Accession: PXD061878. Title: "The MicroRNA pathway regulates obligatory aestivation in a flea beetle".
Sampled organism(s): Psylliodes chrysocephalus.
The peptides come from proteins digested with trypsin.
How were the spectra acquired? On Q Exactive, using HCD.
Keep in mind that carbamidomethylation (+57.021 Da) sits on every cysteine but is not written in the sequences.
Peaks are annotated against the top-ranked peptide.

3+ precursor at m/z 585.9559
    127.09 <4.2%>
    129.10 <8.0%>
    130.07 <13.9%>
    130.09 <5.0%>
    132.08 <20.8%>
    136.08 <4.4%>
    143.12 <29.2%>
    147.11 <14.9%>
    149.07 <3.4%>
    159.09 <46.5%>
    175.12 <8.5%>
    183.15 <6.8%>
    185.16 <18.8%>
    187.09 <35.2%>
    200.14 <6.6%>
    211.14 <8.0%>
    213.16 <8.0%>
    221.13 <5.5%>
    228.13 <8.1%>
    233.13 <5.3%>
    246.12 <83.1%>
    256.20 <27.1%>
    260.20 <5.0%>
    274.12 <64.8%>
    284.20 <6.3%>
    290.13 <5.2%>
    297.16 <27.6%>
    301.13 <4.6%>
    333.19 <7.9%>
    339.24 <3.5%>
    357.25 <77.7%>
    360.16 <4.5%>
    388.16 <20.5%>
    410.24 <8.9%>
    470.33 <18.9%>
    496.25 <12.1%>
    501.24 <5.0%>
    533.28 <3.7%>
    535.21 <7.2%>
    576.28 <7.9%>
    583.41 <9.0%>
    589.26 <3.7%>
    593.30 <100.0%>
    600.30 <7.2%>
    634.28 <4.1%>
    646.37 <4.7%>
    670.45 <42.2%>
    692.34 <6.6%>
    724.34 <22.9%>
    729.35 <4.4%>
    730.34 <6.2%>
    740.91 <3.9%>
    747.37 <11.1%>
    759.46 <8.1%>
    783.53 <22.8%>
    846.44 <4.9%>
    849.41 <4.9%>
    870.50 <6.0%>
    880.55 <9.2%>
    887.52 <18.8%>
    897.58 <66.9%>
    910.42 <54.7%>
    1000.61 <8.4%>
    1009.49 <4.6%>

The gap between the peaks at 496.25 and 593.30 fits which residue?
The spacing comes out at 97.05. That corresponds to proline (P), residue mass 97.05.

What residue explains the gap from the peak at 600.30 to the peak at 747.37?
Measured gap 147.07 versus residue mass 147.07: a match to phenylalanine (F).

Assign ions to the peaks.
y1 175.12, y3 333.19, y4 496.25, y5 593.30, y5^2+ 297.16, y6 724.34, y7 910.42, y8 1009.49, b2 213.16, b6 600.30, b7 747.37, b8 846.44, y5-17 576.28, b7-18 729.35, b7-17 730.34, a2 185.16, Imm-Y 136.08, Imm-W 159.09

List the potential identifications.
1) LVDGTNFVWMPYGTR | 99%
Looks chimeric with: SWNLSILPLK/2 at m/z 585.85, with y1 147.11, y2 260.20, b2 274.12, y3 357.25, b3 388.16, y4 470.33, b4 501.24, y5 583.41, y6 670.45, y7 783.53, y8 897.58